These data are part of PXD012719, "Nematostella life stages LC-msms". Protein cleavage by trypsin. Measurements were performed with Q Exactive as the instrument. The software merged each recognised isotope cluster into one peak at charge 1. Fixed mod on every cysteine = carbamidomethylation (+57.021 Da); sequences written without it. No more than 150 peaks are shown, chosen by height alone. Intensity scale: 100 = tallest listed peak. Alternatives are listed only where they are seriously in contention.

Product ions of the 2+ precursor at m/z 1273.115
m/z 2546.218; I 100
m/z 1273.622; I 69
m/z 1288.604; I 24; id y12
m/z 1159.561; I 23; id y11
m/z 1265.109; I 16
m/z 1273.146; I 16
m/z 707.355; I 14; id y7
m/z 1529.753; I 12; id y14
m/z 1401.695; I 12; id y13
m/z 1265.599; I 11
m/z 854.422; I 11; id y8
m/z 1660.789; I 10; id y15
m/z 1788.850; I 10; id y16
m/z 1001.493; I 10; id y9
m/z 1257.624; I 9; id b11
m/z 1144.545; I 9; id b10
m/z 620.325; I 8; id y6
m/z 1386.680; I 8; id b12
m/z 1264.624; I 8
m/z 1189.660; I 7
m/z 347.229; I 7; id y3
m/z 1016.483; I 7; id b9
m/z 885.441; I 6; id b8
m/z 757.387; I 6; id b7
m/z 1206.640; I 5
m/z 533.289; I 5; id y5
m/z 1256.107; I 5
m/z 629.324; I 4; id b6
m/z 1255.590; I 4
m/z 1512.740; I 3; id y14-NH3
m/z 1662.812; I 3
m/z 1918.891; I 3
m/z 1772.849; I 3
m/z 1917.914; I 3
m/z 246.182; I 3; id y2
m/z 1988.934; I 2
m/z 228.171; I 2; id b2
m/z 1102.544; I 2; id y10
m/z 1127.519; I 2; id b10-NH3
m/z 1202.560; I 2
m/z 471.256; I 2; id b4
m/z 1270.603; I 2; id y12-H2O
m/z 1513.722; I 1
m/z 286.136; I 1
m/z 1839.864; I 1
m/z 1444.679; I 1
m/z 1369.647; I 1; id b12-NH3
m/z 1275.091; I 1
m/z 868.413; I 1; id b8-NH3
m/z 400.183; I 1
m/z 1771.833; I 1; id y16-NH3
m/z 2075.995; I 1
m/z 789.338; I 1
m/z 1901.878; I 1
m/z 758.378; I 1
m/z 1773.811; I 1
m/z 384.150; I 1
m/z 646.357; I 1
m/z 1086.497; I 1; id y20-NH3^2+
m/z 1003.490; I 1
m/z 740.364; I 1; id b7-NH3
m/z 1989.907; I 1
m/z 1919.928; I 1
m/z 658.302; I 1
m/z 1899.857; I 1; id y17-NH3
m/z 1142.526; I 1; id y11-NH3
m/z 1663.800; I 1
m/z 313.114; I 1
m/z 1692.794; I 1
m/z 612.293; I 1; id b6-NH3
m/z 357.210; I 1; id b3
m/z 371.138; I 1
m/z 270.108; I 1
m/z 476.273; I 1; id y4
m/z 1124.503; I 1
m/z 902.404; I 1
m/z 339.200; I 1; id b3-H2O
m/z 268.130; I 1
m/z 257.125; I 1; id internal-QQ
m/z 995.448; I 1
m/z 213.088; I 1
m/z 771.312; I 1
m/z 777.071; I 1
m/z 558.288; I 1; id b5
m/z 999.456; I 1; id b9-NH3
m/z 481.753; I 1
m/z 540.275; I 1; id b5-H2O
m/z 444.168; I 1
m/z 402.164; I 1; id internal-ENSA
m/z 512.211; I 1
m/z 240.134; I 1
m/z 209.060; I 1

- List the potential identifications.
  VKENSAQQMQIEGTFFSSGETVK [confident]

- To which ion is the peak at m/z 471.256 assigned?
  For m/z 471.256, the assignment is b4: the first 4 residues (VKEN), charge 1+.

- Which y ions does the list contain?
  y2, y3, y4, y5, y6, y7, y8, y9, y10, y11, y12, y13, y14, y15 and y16.